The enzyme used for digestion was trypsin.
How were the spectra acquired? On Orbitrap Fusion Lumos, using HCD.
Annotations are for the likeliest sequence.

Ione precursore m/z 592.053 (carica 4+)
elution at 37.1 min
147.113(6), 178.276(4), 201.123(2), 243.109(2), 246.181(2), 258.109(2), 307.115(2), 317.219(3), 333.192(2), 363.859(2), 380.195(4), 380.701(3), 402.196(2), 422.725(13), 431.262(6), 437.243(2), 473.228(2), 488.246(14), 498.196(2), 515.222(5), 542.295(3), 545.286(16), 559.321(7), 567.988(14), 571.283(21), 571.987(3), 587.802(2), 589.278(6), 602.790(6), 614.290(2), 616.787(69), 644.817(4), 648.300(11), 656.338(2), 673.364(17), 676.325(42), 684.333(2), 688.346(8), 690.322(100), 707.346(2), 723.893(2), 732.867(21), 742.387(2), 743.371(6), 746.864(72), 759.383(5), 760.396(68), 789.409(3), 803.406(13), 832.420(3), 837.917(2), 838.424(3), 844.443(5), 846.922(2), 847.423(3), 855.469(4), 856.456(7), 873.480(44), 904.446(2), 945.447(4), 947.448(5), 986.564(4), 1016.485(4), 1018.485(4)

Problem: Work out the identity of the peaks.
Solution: {"147.11": "y1", "201.12": "LS internal", "243.11": "NQ internal", "246.18": "y2", "317.22": "y3", "380.70": "y7^2", "422.73": "b7^2", "431.26": "y4", "437.24": "y8^2", "488.25": "b8^2", "542.30": "y5-17", "559.32": "y5", "587.80": "p-17^4", "616.79": "b10^2", "656.34": "y6-17", "673.36": "y6", "690.32": "b11^2", "707.35": "b18^3", "742.39": "y7-18", "743.37": "y7-17", "746.86": "b12^2", "760.40": "y7", "803.41": "b13^2", "837.92": "b14-18^2", "838.42": "b14-18^2 isotope", "844.44": "b7", "846.92": "b14^2", "847.42": "b14^2 isotope", "855.47": "y8-18", "856.46": "y8-17", "873.48": "y8", "986.56": "y9", "1016.49": "b17-17^2", "1018.49": "y17-17^2"}

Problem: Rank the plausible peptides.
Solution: VGRYRPDMPC[+57.0215]FLLSNQNAVK (near certain, 99%)

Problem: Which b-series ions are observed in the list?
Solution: b7, b8, b10, b11, b12, b13, b14 and b18.

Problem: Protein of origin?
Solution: Disks large-associated protein 5 (DLGAP5, Q15398, Homo sapiens), residues 120 to 139.

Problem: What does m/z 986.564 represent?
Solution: m/z 986.564, ion y9, the last 9 residues (LLSNQNAVK), charge 1+.

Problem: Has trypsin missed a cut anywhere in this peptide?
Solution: 1 missed: after R3.